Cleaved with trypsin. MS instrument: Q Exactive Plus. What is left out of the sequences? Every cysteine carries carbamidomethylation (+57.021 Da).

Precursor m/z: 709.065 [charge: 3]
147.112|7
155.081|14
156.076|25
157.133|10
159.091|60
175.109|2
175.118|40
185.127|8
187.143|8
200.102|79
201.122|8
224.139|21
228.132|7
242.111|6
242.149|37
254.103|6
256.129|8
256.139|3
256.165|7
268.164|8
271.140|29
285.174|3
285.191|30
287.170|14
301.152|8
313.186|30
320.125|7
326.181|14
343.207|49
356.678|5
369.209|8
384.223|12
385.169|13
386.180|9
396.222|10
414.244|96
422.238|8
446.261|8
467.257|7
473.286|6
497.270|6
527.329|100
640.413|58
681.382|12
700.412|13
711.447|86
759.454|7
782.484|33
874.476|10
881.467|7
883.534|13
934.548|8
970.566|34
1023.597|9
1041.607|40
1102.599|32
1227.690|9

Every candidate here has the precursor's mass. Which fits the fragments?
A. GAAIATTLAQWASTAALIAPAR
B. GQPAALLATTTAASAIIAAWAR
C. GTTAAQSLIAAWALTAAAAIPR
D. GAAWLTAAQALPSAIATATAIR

A, peptide GAAIATTLAQWASTAALIAPAR.

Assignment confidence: secure
Fragment matches:
ion	m/z
internal AI-28	157.133
imm W	159.091
y1	175.118
internal AI	185.127
b3	200.102
internal AAI	256.165
a4	285.191
b4	313.186
y3-17	326.181
y3	343.207
b5	384.223
internal AQW	386.180
y4	414.244
b6-18	467.257
y5	527.329
y6	640.413
y7	711.447
y8	782.484
b10-17	881.467
y9	883.534
y10	970.566
y11-18	1023.597
y11	1041.607
y12	1227.690